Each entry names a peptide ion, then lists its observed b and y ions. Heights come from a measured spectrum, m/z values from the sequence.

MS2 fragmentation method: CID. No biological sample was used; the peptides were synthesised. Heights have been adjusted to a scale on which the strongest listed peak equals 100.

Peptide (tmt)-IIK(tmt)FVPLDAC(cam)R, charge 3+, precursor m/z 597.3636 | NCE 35
692.952   100 "b8(2+)"
530.370   53 "b5(2+)"
406.187   41 "y3"
480.836   39 "b4(2+)"
731.350   38 "y6"
407.302   16 "b3(2+)"
724.418   14 "y10(2+)"
728.471   12 "b9(2+)"
808.486   6 "b10(2+)"
343.254   5 "b1"
635.439   5 "b7(2+)"
667.876   5 "y9(2+)"
830.419   4 "y7"
456.338   3 "b2"
977.487   3 "y8"
1059.733   3 "b5"
175.119   1 "y1"
317.652   1 "y5(2+)"
366.179   1 "y6(2+)"
521.214   1 "y4"
578.897   1 "b6(2+)"
960.665   1 "b4"

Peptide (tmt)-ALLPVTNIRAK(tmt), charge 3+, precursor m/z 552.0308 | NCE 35
564.359   100 "y8(2+)"
527.375   99 "b3"
677.443   64 "y10(2+)"
447.313   56 "y2"
620.901   36 "y9(2+)"
414.291   34 "b2"
723.497   30 "b5"
604.390   29 "b9(2+)"
376.276   27 "y1"
1127.710   26 "y8"
301.207   22 "b1"
938.587   14 "b7"
639.908   11 "b10(2+)"
358.753   8 "y4(2+)"
824.544   8 "b6"
466.298   7 "y6(2+)"
302.211   5 "y3(2+)"
515.832   3 "y7(2+)"
603.414   3 "y3"
624.428   3 "b4"
830.541   3 "y5"
931.589   3 "y6"
1051.671   3 "b8"
415.774   1 "y5(2+)"
1240.794   1 "y9"

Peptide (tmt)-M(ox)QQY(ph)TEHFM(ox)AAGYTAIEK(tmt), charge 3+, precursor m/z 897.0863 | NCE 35
876.352   100 "b4"
856.929   20 "y13(2+)"
376.276   16 "y1"
790.487   16 "y5"
840.343   15 "b11(2+)"
868.854   12 "b12(2+)"
804.825   10 "b10(2+)"
1010.572   10 "y7"
689.440   7 "y4"
950.386   7 "b13(2+)"
1081.609   7 "y8"
505.318   6 "y2"
618.402   6 "y3"
695.789   6 "b8(2+)"
769.306   6 "b9(2+)"
1092.970   5 "b16(2+)"
622.254   4 "b7(2+)"
792.408   4 "y12(2+)"
953.551   4 "y6"
1028.968   4 "y15(2+)"
1036.428   4 "b15(2+)"
1157.492   4 "b17(2+)"
377.206   3 "b1"
723.879   3 "y11(2+)"
977.400   3 "b5"
1106.443   3 "b6"
1152.646   3 "y9"
345.223   2 "y4(2+)"
633.323   2 "b3"
1299.682   2 "y10"
576.827   1 "y9(2+)"
650.344   1 "y10(2+)"

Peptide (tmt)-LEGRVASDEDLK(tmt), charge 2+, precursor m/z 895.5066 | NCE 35
489.360   100 "y2"
1301.653   100 "b10"
1057.584   82 "b8"
733.429   61 "y4"
659.862   37 "y10(2+)"
651.330   25 "b10(2+)"
376.276   13 "y1"
604.387   13 "y3"
1105.594   9 "y8"
1186.627   9 "b9"
472.297   8 "b2"
1318.716   8 "y10"
685.419   7 "b4"
1006.525   7 "y7"
1414.738   6 "b11"
935.488   5 "y6"
529.318   4 "b3"
855.525   4 "b6"
724.383   3 "y11(2+)"
848.456   3 "y5"
1447.759   3 "y11"
343.254   2 "b1"
471.782   2 "b7(2+)"
707.872   2 "b11(2+)"
784.488   2 "b5"
942.557   2 "b7"

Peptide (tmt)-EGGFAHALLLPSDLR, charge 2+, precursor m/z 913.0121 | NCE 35
1238.709   100 "b10"
1537.821   93 "b13"
1125.625   83 "b9"
288.203   72 "y2"
587.315   58 "y5"
1012.541   56 "b8"
828.420   53 "b6"
691.361   47 "b5"
1134.663   44 "y10"
997.604   42 "y9"
700.399   41 "y6"
620.324   36 "b4"
813.483   32 "y7"
926.567   29 "y8"
1205.700   24 "y11"
1466.811   24 "y14"
450.232   17 "b7(2+)"
473.256   15 "b3"
506.774   14 "b8(2+)"
359.213   12 "b1"
563.316   10 "b9(2+)"
1352.769   7 "y12"
1650.905   7 "b14"
619.858   6 "b10(2+)"
733.909   6 "y14(2+)"
1409.790   6 "y13"
416.234   5 "b2"
769.414   4 "b13(2+)"
403.230   3 "y3"
490.262   3 "y4"
825.956   3 "b14(2+)"
567.835   1 "y10(2+)"
603.354   1 "y11(2+)"
676.888   1 "y12(2+)"
705.399   1 "y13(2+)"
1335.762   1 "b11"
1422.794   1 "b12"

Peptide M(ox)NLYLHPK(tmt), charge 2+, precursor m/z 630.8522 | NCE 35
473.328   100 "y2"
788.376   45 "b6"
610.387   42 "y3"
376.276   22 "y1"
886.535   16 "y5"
723.471   15 "y4"
375.170   14 "b3"
538.233   12 "b4"
500.313   8 "y6(2+)"
651.317   7 "b5"
443.218   6 "b7(2+)"
262.086   5 "b2"
885.429   5 "b7"
557.335   4 "y7(2+)"
443.771   3 "y5(2+)"
362.239   2 "y4(2+)"

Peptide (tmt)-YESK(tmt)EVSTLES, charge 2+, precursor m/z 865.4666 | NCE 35
812.945   100 "b10(2+)"
748.424   37 "b9(2+)"
691.882   30 "b8(2+)"
548.308   19 "b5(2+)"
597.842   18 "b6(2+)"
641.358   15 "b7(2+)"
522.276   5 "b2"
1194.677   4 "b6"
1208.657   4 "y9"
393.234   3 "b1"
669.354   2 "y10(2+)"
764.367   2 "y7"
1095.609   2 "b5"
1337.700   2 "y10"
609.308   1 "b3"
966.566   1 "b4"
1121.625   1 "y8"
1281.709   1 "b7"